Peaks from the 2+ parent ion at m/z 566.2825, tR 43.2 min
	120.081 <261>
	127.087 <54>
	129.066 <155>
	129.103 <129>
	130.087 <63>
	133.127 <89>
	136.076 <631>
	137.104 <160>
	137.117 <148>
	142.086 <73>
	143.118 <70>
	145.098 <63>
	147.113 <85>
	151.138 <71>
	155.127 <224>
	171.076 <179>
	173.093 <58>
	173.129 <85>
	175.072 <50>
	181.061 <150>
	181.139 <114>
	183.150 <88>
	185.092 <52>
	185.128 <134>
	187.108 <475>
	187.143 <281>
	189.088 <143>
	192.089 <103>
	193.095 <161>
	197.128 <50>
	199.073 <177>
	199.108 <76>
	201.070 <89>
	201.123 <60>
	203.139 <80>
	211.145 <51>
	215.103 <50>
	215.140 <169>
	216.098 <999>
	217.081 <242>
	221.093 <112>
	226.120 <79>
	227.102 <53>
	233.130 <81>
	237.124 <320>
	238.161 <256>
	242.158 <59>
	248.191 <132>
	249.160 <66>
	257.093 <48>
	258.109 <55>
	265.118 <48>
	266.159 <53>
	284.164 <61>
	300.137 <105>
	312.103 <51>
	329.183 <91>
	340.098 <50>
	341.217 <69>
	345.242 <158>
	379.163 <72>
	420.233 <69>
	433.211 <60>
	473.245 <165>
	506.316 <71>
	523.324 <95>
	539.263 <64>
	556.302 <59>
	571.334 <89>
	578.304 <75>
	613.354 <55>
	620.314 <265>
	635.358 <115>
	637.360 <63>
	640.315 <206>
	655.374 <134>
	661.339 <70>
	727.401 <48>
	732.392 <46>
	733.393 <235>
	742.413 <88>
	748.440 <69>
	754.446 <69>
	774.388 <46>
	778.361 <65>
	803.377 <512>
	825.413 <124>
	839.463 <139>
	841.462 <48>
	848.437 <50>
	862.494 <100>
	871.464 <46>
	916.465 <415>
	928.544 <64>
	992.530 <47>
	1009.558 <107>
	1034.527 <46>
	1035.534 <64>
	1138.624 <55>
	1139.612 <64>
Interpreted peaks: 136.076 is imm Y; 181.139 is y1; 199.073 is b2-NH3; 216.098 is b2; 238.161 is y2; 329.183 is b3; 539.263 is y4; 640.315 is y5; 803.377 is y6; 916.465 is y7
Best match: SQIYTWDGR(+6) 0.99
PTMs: a heavy SILAC label on R9
Calculated mass: 1130.5452 Da
Matched intensity: 27%
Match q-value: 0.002
Protein: Cap-specific mRNA (nucleoside-2'-O-)-methyltransferase 1 (CMTR1, Q8N1G2)
Position in protein: 609-617
Species: Homo sapiens
Residues whose order the peaks leave open: S1-Q2, W6-D7

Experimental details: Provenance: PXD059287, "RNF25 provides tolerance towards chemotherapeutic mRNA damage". Sample from Homo sapiens. The sample: strain: HAP1; material: cells; dose: 5 µM; time: 4 hours; extract: diGly (ubiquitin remnant) peptide enrichment. Proteolysis: trypsin. The fragmentation method was HCD, and the measurements were made on Q Exactive Plus.